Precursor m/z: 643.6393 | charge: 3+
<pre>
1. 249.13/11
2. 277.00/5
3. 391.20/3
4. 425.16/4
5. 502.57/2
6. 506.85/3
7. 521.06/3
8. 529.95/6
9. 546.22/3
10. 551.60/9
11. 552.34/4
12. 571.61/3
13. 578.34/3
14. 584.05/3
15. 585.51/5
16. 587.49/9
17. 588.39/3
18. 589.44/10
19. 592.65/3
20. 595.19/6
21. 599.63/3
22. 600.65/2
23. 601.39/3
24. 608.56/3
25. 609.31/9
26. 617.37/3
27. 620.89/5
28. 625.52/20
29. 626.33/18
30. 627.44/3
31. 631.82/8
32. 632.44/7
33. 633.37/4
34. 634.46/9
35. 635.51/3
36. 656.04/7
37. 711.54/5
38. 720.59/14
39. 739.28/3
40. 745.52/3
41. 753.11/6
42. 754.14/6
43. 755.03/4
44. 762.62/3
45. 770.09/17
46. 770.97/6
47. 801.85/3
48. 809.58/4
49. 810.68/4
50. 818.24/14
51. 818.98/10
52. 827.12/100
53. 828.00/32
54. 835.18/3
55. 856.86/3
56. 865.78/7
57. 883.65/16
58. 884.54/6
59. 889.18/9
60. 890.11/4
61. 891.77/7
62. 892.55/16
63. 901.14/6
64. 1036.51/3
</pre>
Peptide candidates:
  YLNVEHHFQQAHYDK - firm, 99%
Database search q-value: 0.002; Species: Mus musculus; Precursor neutral mass: 1927.896 Da; Stretches of unproven order: Q9-H12, Y13-K15
Fragment matches: 827.12 is y13(2+), 770.09 is y12(2+), 883.65 is y14(2+), 818.24 is y13-H2O(2+) or y13-NH3(2+), 720.59 is y11(2+), 249.13 is a2, 889.18 is y7, 551.60 is y13(3+), 587.49 is y9(2+), 656.04 is y10(2+), 890.11 is y7 13C, 425.16 is y3, 391.20 is b3, 1036.51 is y8

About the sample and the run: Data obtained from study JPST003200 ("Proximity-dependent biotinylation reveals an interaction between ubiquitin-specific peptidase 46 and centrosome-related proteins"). The sample was obtained from Mus musculus. Sample details: strain: Neuro2a; material: cells; treatment: biotin; extract: streptavidin pull-down, SDS-PAGE gel slice, in-gel trypsin digest; method: nanoLC C18, LTQ-Orbitrap Velos Pro, data-dependent CID. The peptides result from digestion with trypsin. Low-resolution MS/MS; allow 0.5 m/z on fragment masses.